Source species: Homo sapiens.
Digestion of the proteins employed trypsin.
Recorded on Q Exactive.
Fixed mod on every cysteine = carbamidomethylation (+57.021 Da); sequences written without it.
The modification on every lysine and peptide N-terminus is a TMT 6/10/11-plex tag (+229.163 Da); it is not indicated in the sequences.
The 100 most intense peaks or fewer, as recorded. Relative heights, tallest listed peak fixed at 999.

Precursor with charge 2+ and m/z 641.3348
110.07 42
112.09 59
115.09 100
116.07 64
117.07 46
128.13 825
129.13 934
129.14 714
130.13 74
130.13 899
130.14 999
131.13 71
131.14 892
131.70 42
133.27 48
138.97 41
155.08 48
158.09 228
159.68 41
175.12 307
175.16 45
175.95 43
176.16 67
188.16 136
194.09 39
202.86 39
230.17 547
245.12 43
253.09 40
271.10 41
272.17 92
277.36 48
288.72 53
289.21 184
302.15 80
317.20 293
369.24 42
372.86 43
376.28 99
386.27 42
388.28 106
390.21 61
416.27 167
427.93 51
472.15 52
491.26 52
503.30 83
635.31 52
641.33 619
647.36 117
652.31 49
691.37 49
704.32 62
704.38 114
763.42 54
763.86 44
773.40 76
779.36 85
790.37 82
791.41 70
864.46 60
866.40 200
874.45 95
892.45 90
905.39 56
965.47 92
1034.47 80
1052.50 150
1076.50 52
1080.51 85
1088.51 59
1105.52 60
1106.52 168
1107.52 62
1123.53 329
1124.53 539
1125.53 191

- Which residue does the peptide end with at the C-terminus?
  R (arginine).

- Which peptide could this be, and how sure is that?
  {"SVSGSGSTAGSR": "99%"}

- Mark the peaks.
  112.09 imm R-NH3; 128.13 reporter; 129.13 reporter; 129.14 reporter; 130.13 reporter; 130.13 reporter; 130.14 reporter; 131.13 reporter; 131.14 reporter; 158.09 y1-NH3; 175.12 y1; 230.17 intact tag; 245.12 y2-NH3; 289.21 a1; 302.15 y3-NH3; 317.20 b1; 388.28 a2; 390.21 y4; 416.27 b2; 491.26 y5; 503.30 b3; 635.31 y7; 641.33 prec 2+; 647.36 b5; 704.38 b6; 763.42 a7; 773.40 b7-H2O; 779.36 y9; 791.41 b7; 864.46 a8; 866.40 y10; 874.45 b8-H2O; 892.45 b8; 965.47 y11

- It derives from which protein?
  Plectin (PLEC, Q15149), residues 4616 to 4627.

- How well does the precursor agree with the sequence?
  The m/z should be 641.3334 in theory, so the error is +2.1 ppm.

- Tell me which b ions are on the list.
  b1, b2, b3, b5, b6, b7 and b8.

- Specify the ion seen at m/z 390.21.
  Peak m/z 390.21 -> y4: the last 4 residues (AGSR), charge 1+.